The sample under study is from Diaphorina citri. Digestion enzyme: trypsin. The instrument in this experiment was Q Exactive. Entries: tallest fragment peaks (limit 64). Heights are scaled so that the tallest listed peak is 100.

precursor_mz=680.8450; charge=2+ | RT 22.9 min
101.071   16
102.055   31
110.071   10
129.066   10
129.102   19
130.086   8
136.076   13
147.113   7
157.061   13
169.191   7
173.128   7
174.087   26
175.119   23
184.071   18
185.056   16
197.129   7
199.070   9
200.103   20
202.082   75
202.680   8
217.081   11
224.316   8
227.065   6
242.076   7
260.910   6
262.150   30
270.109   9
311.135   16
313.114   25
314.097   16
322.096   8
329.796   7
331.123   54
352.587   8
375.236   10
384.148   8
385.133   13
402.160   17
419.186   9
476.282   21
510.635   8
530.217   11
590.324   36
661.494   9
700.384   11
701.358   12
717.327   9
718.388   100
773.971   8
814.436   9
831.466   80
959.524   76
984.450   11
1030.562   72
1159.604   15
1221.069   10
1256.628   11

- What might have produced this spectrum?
  * NSEAQIQNTISR (0.99)

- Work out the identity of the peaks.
  101.071 = Imm-Q, 102.055 = Imm-E, 174.087 = a2+, 175.119 = y1+, 184.071 = b2-H2O+, 185.056 = b2-NH3+, 199.070 = int(SE-H2O), 200.103 = int(AQ), 202.082 = b2+, 217.081 = int(SE), 262.150 = y2+, 313.114 = b3-H2O+, 314.097 = b3-NH3+, 331.123 = b3+, 375.236 = y3+, 384.148 = b4-H2O+, 385.133 = b4-NH3+, 402.160 = b4+, 476.282 = y4+, 530.217 = b5+, 590.324 = y5+, 701.358 = y6-NH3+, 718.388 = y6+, 814.436 = y7-NH3+, 831.466 = y7+, 959.524 = y8+, 1030.562 = y9+, 1159.604 = y10+

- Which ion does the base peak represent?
  The ion observed at m/z 718.388 is y6+. It represents the last 6 residues (QNTISR), charge 1+.

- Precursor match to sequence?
  The theoretical value, m/z 680.8444, yields a relative error of +0.9 ppm.

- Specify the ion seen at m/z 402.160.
  m/z 402.160: b4+, the first 4 residues (NSEA), charge 1+.